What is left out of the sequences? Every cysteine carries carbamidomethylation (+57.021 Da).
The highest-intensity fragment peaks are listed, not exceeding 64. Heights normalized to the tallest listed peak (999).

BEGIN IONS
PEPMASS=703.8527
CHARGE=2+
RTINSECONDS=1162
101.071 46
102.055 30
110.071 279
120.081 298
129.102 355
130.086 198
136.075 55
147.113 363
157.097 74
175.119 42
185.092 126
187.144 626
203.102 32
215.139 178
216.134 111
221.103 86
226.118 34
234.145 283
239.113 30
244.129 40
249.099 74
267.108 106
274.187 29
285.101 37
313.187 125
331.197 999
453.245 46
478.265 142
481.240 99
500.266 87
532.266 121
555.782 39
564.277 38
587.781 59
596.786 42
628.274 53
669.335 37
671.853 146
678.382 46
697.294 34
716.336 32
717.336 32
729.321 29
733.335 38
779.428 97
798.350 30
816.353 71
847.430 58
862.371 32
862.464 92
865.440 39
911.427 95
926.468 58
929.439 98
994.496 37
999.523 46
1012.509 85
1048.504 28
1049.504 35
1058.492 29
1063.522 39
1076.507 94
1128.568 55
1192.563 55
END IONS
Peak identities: 102.055 E immonium | 110.071 H immonium | 120.081 F immonium | 129.102 y1-H2O | 130.086 y1-NH3 | 147.113 y1 | 157.097 int PS-CO | 185.092 int PS | 187.144 a2 | 215.139 b2 | 216.134 y2-H2O | 234.145 y2 | 239.113 int EH-CO | 249.099 int EH-H2O | 267.108 int EH | 285.101 int HM[Oxidation] | 313.187 y3-H2O | 331.197 y3 | 453.245 a4 | 478.265 y4 | 481.240 b4 | 500.266 y9-CH4SO^2+ | 532.266 y9^2+ | 564.277 b5-CH4SO | 587.781 y10-H2O^2+ | 596.786 y10^2+ | 628.274 b5 | 671.853 p-CH4SO^2+ | 678.382 y6 | 729.321 b6 | 779.428 y7 | 798.350 b7-H2O | 816.353 b7 | 862.464 y8-CH4SO | 865.440 b8-CH4SO | 911.427 b8-H2O | 926.468 y8 | 929.439 b8 | 999.523 y9-CH4SO | 1012.509 b9-CH4SO | 1058.492 b9-H2O | 1063.522 y9 | 1076.507 b9 | 1128.568 y10-CH4SO | 1192.563 y10
Potential peptides:
1) TIEHM[Oxidation]TSLFPSK	99%
Elemental formula: C62H99N15O20S
Calculated monoisotopic mass: 1405.6912 Da
Matched intensity: 89%
Backbone bonds with an ion: 10 of 11
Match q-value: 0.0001
Source protein: Diaminopimelate epimerase (dapF, C7GD72)
Species: Roseburia intestinalis
Measured neutral mass: 1405.691 Da

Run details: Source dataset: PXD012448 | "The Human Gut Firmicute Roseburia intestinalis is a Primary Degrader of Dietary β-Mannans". Origin (species): Roseburia intestinalis L1-82. Recorded for this sample: strain: L1-82; genome: PRJNA30005; medium: YCFA with 0.5% glucose; time: mid-exponential phase. Protein cleavage by trypsin. Instrument: Q Exactive, HCD.